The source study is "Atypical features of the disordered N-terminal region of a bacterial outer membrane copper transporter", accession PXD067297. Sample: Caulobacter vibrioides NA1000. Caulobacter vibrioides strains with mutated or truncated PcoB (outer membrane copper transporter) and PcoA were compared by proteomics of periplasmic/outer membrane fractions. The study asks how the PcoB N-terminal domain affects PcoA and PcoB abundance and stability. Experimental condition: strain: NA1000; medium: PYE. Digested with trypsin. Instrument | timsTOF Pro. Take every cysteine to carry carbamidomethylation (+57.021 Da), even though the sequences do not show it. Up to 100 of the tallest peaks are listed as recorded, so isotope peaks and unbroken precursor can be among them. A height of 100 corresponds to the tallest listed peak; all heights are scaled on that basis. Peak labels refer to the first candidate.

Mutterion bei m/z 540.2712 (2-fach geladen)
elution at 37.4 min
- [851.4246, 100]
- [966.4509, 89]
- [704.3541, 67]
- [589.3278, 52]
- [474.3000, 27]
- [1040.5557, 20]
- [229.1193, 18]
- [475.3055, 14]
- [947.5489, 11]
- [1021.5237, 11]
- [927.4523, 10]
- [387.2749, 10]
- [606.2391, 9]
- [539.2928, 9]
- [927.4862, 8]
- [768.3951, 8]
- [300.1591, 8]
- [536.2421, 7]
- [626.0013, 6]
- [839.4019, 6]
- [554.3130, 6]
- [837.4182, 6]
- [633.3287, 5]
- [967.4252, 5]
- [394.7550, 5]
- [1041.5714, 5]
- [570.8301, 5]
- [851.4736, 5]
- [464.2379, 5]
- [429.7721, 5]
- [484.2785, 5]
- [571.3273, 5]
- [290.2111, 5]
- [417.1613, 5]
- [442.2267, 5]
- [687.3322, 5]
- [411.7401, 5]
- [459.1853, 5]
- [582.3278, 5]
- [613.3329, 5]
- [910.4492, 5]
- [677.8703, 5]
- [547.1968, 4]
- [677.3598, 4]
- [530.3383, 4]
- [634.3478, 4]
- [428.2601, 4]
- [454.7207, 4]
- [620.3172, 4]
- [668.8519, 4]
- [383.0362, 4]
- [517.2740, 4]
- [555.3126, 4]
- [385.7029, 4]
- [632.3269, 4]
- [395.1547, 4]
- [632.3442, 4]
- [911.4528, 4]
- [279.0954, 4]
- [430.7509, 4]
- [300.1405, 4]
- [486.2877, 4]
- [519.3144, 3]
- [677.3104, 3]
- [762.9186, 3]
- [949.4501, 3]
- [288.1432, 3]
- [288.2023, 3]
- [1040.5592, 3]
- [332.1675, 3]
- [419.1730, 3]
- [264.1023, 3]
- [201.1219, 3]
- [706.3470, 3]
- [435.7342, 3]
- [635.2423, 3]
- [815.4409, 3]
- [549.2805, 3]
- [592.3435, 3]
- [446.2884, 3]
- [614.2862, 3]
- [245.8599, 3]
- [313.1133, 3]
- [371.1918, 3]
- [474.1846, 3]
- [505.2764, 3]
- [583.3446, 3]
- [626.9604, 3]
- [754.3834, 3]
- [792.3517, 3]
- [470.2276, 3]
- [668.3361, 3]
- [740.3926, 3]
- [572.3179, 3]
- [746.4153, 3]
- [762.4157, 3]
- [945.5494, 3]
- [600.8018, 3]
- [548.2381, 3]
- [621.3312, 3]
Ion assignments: 288.2023 is y2 +LR; 387.2749 is y3 +V; 474.3000 is y4 +S; 589.3278 is y5 +D; 704.3541 is y6 +D; 851.4246 is y7 +F; 966.4509 is y8 +D; 229.1193 is b2 +LD; 606.2391 is b5 +FDD; 792.3517 is b7 +SV; 687.3322 is y6-NH3; 201.1219 is a2; 417.1613 is DDSV internal; 475.3055 is y4 isotope
Proposed sequence: LDFDDSVLR, probability 99%
Mods: none; Precursor error: -1.5 ppm; Share of listed intensity explained: 51%; Bond coverage: 7 of 8; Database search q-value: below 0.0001; Protein's organism: Caulobacter vibrioides; Observed mass: 1078.528 Da; Residues the ladder does not order: L8-R9